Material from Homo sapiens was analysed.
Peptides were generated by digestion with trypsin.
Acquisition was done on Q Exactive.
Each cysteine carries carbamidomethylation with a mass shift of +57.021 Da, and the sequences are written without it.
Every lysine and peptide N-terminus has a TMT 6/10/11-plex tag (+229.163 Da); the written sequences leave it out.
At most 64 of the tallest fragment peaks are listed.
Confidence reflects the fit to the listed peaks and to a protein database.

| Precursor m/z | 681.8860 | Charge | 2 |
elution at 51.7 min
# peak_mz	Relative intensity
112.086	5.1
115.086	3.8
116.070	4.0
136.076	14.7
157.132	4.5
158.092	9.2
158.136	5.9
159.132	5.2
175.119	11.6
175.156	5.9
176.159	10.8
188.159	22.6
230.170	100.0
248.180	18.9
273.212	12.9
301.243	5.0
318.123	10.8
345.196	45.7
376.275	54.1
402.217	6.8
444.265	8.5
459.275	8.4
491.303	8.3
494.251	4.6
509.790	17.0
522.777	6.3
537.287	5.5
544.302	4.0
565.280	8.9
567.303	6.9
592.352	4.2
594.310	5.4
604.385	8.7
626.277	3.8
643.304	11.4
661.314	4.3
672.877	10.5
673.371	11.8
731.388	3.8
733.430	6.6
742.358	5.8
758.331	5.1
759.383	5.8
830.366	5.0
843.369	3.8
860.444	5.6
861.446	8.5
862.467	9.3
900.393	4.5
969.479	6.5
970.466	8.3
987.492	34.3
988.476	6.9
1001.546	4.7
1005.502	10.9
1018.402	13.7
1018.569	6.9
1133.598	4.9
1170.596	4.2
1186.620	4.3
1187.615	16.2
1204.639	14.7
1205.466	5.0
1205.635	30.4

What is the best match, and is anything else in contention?
#1 N(deam)REELDK (prob. 0.99)

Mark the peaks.
376.275 is y(1), 491.303 is y(2), 604.385 is y(3), 733.430 is y(4), 862.467 is y(5), 1018.569 is y(6), 509.790 is y(6)++, 345.196 is b(1), 759.383 is b(4), 987.492 is b(6), 494.251 is b(6)++, 1001.546 is y(6)-NH3, 742.358 is b(4)-NH3, 969.479 is b(6)-H2O, 970.466 is b(6)-NH3, 731.388 is a(4), 672.877 is precursor-H2O++, 673.371 is precursor-NH3++, 112.086 is imm R-NH3, 230.170 is whole tag